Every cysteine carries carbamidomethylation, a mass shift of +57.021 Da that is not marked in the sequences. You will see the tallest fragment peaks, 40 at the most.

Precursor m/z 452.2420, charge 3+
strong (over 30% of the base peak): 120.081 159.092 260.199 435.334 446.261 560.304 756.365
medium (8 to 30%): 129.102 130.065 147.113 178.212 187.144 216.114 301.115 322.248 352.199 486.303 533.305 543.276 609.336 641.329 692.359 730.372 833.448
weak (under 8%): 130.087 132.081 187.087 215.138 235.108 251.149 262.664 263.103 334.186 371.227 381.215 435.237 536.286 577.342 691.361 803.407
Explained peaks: 147.113 y1 +K, 260.199 y2 +I, 446.261 y4 +GE, 560.304 y5 +N, 803.407 y7 +GW, 215.138 b2 +TL, 352.199 b3 +H, 609.336 b6 +TVG, 129.102 y1-H2O, 130.087 y1-NH3, 371.227 y3-H2O, 543.276 y5-NH3, 334.186 b3-H2O, 435.237 b4-H2O, 187.144 a2, 251.149 internal-LH, 301.115 internal-NGE, 159.092 imm. W
Proposed peptides: {"TLHTVGWNGEIK": "90%", "TLHTVGWNGELK": "5%"}
The sequence fits with Ile and with Leu.
Mods: none
Calculated monoisotopic mass: 1353.7041 Da
Matched intensity: 46%
Cleavages seen: 8 of 11
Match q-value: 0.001
Precursor neutral mass: 1353.704 Da
Residues the ladder does not order: T1-L2, T4-V5, G9-E10

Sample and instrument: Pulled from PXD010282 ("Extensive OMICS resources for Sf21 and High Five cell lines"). The study's record names Spodoptera frugiperda and Trichoplusia ni. Experimental condition: strain: High Five; material: cells; extract: tryptic peptides, high pH reversed-phase prefractionated; method: MaxQuant Andromeda peak list, HCD FTMS. Digest: trypsin. The software merged each recognised isotope cluster into one peak at charge 1.